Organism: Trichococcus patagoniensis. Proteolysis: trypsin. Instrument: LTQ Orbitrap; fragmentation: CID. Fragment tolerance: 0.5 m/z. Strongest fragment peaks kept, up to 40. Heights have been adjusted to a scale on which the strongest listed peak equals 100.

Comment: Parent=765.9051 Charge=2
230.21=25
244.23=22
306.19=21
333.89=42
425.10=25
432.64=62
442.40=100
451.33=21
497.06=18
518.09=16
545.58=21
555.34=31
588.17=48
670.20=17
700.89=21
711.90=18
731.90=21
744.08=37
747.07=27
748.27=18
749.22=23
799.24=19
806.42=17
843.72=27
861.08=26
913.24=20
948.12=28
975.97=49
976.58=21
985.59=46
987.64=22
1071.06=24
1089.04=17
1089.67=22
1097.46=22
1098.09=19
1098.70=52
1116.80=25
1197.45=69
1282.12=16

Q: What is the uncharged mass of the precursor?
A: 1529.796 Da, the result of (m/z minus 1.00728) times 2.

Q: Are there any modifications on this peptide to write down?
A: Yes, it carries formylation on T7.

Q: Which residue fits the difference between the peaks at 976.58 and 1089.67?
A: The distance between the peaks is 113.09, which fits the residue mass of leucine or isoleucine (L/I), 113.08.

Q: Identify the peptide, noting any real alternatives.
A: WFVIDAT(+27.99)DIPLGR (fairly high, 90%)

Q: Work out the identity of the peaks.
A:
306.19 a2
333.89 b2
425.10 y4-NH3
442.40 y4
555.34 y5
670.20 y6
799.24 y7
976.58 b8
985.59 y9
1089.67 b9
1098.70 y10
1197.45 y11

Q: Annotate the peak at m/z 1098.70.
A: It is y10 at m/z 1098.70: the last 10 residues (IDATDIPLGR), charge 1+.

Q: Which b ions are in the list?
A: b2, b8 and b9.